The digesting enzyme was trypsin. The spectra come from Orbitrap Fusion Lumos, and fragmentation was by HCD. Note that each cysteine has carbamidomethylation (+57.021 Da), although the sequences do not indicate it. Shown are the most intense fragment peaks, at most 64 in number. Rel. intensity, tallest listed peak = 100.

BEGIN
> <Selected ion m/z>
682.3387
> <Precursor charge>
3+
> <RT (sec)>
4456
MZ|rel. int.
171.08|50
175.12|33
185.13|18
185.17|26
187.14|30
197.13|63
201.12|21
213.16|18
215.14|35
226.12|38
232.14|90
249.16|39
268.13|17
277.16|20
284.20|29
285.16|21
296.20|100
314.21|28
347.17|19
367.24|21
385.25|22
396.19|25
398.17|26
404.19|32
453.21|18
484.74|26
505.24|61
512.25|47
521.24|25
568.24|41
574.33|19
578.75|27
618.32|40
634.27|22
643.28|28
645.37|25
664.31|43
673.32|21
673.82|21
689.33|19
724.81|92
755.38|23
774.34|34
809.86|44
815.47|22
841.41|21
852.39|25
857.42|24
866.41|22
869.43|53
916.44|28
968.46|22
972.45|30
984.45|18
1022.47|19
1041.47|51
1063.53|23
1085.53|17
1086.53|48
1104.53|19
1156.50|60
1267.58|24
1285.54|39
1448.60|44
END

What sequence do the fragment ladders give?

The neutral mass is 2043.994 Da for the 3+ precursor at m/z 682.3387.

y series read C-terminus first; origin at water plus a proton (19.018):
y1 175.12: +156.10 = R
y2 232.14: +57.02 = G
y3 347.17: +115.03 = perhaps D
y4 404.19: +57.02 = G
y5 505.24: +101.05 = T
y6 618.32: +113.08 = L/I
y7 755.38: +137.06 = H
y(n) 869.43: +114.05 = perhaps N, or G + G
y(n) 984.45: +115.02 = D
y(n) 1041.47: +57.02 = G
y(n) 1156.50: +115.03 = D
y(n) 1285.54: +129.04 = E
y(n) 1448.60: +163.06 = Y
Remaining mass between the last y ion and MH+: 596.40 = an open gap

Stepping through the b ions from the N-terminus, beginning from a proton (1.007):
b2 215.14: +214.13 = a gap (could be L/I + T, in either order)
b3 314.21: +99.07 = V

Between the cleavages of b 314.21 and y 1448.60, by the precursor mass: 283.20 = an open gap

Partial sequence: <gap 214.13>V<gap 283.20>YEDGD<gap 114.05>HLTG<gap 115.03>GR. I and L are not distinguished.

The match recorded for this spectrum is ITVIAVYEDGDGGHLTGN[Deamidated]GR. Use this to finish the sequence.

214.13 = IT (calculated 214.132)
283.20 = IAV (calculated 283.190)
114.05 = GG (calculated 114.043)
115.03 = N[Deamidated] (calculated 115.027)
Whole peptide: calculated 2043.986 Da, measured 2043.994.

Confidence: very high, 99%
Ions assigned:
175.12 → y(1)
232.14 → y(2)
347.17 → y(3)
404.19 → y(4)
505.24 → y(5)
618.32 → y(6)
755.38 → y(7)
869.43 → y(9)
984.45 → y(10)
1041.47 → y(11)
521.24 → y(11)(2+)
1156.50 → y(12)
578.75 → y(12)(2+)
1285.54 → y(13)
643.28 → y(13)(2+)
1448.60 → y(14)
724.81 → y(14)(2+)
774.34 → y(15)(2+)
809.86 → y(16)(2+)
866.41 → y(17)(2+)
215.14 → b(2)
314.21 → b(3)
634.27 → y(13)-H2O(2+)
197.13 → b(2)-H2O
296.20 → b(3)-H2O
187.14 → a(2)
185.13 → IA internal
185.17 → VI-CO internal
201.12 → TV internal
213.16 → VI internal
284.20 → VIA internal
385.25 → TVIA internal